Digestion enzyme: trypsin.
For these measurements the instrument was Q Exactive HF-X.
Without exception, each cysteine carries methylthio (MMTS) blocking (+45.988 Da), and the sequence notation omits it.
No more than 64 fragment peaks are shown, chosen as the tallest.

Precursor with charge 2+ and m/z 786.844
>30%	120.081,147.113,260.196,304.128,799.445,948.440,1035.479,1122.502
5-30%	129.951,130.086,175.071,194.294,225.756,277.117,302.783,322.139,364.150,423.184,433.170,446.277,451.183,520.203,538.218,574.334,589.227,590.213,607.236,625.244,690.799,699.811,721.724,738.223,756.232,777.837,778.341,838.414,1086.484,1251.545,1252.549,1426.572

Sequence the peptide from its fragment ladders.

The precursor has m/z 786.844 and charge 2+, which gives a neutral mass of 1571.673 Da.

y series, reading in from the C-terminus, initial value water plus a proton (19.018):
y1 147.113: +128.095 = K
y2 260.196: +113.083 = L/I
y3 446.277: +186.081 = W
y4 574.334: +128.057 = Q
y6 799.445: +225.111 = a gap consistent with P + Q
y7 948.440: +148.995 = C(+45.99)
y8 1035.479: +87.039 = S
y9 1122.502: +87.023 = S
y10 1251.545: +129.043 = E
What is left from the last y ion to MH+: 321.14 = a gap that this step does not resolve

b ladder (N-terminus first), start = proton (1.007):
b2 175.071: +174.064 = a gap consistent with S + S
b3 322.139: +147.068 = F
b4 451.183: +129.044 = E
b5 538.218: +87.035 = S
b6 625.244: +87.026 = S
b 1426.572: +801.328 = a gap that this step does not resolve
Last b -> MH+ - H2O (whole peptide): 128.10 = K

Sequence with mass gaps: {174.064}FESSC{225.111}QWLK. L = Leu or Ile.

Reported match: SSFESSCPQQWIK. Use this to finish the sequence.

Gap 174.064 -> SS (174.064)
Gap 225.111 -> PQ (225.111)
Peptide mass: 1571.675 Da (calculated).

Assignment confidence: 99%
Peak annotations: 120.081 = F immonium, 130.086 = y1-NH3, 147.113 = y1, 175.071 = b2, 260.196 = y2, 277.117 = internal FE, 304.128 = b3-H2O, 322.139 = b3, 364.150 = internal SFE, 423.184 = a4, 433.170 = b4-H2O, 446.277 = y3, 451.183 = b4, 520.203 = b5-H2O, 538.218 = b5, 574.334 = y4, 607.236 = b6-H2O, 625.244 = b6, 690.799 = y11-H2O²⁺, 699.811 = y11²⁺, 756.232 = b7-H2O, 777.837 = precursor-H2O²⁺, 778.341 = precursor-H2O²⁺ 13C, 799.445 = y6, 948.440 = y7, 1035.479 = y8, 1122.502 = y9, 1251.545 = y10, 1252.549 = y10 13C, 1426.572 = b12